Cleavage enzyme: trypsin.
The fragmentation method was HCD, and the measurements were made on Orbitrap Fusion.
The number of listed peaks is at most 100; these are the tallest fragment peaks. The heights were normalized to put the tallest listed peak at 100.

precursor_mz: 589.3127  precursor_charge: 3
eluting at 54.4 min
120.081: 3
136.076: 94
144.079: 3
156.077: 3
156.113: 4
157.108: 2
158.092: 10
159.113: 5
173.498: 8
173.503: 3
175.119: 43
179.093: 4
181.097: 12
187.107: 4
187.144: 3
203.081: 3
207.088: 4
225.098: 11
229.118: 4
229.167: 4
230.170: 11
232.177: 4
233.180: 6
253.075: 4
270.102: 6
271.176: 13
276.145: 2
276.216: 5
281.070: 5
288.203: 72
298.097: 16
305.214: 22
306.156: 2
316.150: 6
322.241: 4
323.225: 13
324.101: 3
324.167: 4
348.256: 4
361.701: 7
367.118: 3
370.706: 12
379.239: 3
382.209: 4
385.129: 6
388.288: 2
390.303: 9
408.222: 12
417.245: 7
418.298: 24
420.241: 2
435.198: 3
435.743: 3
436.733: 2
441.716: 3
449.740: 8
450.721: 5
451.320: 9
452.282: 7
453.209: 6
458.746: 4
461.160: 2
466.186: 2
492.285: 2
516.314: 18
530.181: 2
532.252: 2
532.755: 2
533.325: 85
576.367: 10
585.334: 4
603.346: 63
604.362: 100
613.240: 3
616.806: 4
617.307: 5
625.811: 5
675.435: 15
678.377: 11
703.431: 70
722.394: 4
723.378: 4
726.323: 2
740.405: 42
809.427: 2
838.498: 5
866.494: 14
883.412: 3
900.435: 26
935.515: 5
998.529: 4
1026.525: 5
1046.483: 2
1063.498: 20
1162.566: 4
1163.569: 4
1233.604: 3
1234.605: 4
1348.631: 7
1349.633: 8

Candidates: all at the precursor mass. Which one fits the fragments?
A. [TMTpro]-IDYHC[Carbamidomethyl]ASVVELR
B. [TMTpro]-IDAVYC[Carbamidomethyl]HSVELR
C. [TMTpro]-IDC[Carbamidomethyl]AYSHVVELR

B - [TMTpro]-IDAVYC[Carbamidomethyl]HSVELR.

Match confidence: 99%
Matched peaks: b3 (604.36), Y immonium (136.08), b2 (533.33), y2 (288.20), b4 (703.43), y5 (603.35), y1 (175.12), y6 (740.41), y7 (900.44), b1 (418.30), tag ion (305.21), y8 (1063.50), y4 (516.31), int(C[Carbamidomethyl]H) (298.10), a4 (675.44), b5 (866.49), y2-NH3 (271.18), y6²⁺ (370.71), int(HS) (225.10), y1-NH3 (158.09), a3 (576.37), a1 (390.30), y11 M+1 (1349.63), y3 (417.25), y11 (1348.63), y6-H2O²⁺ (361.70), int(SVE) (316.15), int(HSVE) (453.21), int(C[Carbamidomethyl]HS) (385.13), int(C[Carbamidomethyl]H-CO) (270.10), int(SV-CO) (159.11), b8²⁺ (625.81), y10²⁺ (617.31), b6 (1026.53), y7²⁺ (450.72), a5 (838.50), y9 M+1 (1163.57), y6-NH3 (723.38), int(SV) (187.11), y6-H2O (722.39), int(HS-H2O) (207.09), int(HSV) (324.17), y5-H2O (585.33), y9 (1162.57), y10 M+1 (1234.61), int(VE) (229.12), a6 (998.53), b8-H2O²⁺ (616.81), int(C[Carbamidomethyl]HS-H2O) (367.12), int(YC[Carbamidomethyl]) (324.10), y10 (1233.60), y7-NH3 (883.41), y7-H2O²⁺ (441.72), int(YC[Carbamidomethyl]H) (461.16), y1-H2O (157.11), y8²⁺ M+1 (532.76), int(HSV-H2O) (306.16), y8²⁺ (532.25)